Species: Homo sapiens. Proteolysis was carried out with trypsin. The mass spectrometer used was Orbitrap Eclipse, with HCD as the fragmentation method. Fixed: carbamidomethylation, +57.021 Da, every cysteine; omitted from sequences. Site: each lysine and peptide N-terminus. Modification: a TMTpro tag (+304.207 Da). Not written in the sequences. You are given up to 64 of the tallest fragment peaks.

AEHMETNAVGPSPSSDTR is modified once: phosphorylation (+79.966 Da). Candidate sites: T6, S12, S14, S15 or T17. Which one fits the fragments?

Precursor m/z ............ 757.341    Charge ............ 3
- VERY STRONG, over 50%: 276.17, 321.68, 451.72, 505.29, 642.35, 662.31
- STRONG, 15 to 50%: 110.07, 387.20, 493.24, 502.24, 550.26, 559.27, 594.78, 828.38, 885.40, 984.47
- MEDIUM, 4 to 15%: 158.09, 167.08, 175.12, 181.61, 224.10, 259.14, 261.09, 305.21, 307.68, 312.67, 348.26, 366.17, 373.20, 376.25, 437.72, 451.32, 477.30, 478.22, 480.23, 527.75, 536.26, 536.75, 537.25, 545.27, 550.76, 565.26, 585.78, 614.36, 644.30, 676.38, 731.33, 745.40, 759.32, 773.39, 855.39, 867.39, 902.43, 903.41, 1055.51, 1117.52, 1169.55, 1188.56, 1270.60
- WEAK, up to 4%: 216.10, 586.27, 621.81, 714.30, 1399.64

With the modification on S12 there is a fit to y5 at 565.26 and y6 at 662.31; with it on S14 there is not. When tested against y4 at 478.22, y5 at 565.26 and y6 at 662.31, the placement at S12 holds and the placement at S15 does not. The evidence from y2 at 276.17, y5 at 565.26 and y6 at 662.31 fits S12 and not T17. AEHMETNAVGPS(ph)PSSDTR, modified at S12.

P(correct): 99%
Fragment annotation: 110.07 immonium H; 158.09 y1-NH3; 175.12 y1; 216.10 internal TN; 259.14 y2-NH3; 261.09 internal ME; 276.17 y2; 305.21 intact tag; 312.67 b3-H2O++; 321.68 b3++; 348.26 a1; 366.17 y7-H3PO4++; 376.25 b1; 387.20 b4++; 451.72 b5++; 477.30 a2; 478.22 y4; 493.24 b6-H2O++; 502.24 b6++; 505.29 b2; 550.26 b7-H2O++; 550.76 b7-NH3++; 559.27 b7++; 565.26 y5; 585.78 b8-H2O++; 586.27 b8-NH3++; 594.78 b8++; 614.36 a3; 642.35 b3; 644.30 y6-H2O; 662.31 y6; 731.33 y7-H3PO4; 745.40 a4; 773.39 b4; 828.38 y8-H3PO4; 885.40 y9-H3PO4; 902.43 b5; 984.47 y10-H3PO4; 1055.51 y11-H3PO4; 1117.52 b7; 1169.55 y12-H3PO4; 1188.56 b8; 1270.60 b9-NH3; 1399.64 y14-H3PO4